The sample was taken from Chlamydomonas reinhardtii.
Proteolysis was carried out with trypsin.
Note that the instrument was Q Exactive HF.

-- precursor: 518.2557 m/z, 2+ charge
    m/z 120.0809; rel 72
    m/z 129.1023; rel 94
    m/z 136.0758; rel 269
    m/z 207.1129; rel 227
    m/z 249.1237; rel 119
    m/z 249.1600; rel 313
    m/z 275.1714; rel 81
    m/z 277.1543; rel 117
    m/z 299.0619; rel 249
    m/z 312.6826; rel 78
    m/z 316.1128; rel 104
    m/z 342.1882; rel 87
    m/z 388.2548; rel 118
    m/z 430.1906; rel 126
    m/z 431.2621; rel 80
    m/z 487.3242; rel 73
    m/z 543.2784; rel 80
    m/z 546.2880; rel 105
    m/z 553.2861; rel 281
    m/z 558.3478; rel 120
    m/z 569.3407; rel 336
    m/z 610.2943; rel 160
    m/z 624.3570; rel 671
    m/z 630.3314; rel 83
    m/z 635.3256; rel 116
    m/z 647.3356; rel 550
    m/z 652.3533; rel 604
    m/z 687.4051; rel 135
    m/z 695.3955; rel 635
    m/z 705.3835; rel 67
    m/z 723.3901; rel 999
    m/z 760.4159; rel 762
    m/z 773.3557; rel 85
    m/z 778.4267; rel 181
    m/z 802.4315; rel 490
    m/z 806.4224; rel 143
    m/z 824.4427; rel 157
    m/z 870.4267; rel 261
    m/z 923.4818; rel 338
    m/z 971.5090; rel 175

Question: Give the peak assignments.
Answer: {"342.1882": "b_3", "553.2861": "b_5", "652.3533": "b_6", "723.3901": "b_7", "870.4267": "b_8", "249.1237": "y_2-CH4SO", "635.3256": "b_6-NH3", "705.3835": "b_7-H2O", "806.4224": "b_8-CH4SO", "624.3570": "a_6", "695.3955": "a_7", "120.0809": "immonium F"}

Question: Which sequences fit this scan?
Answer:
* ANRPNVAM[Oxidation]F (very high)
Probable second peptide in the scan: AYDEAVLAGK/2 at m/z 518.77, with y_3 275.1714, y_4 388.2548, y_5 487.3242, y_7 687.4051, y_8 802.4315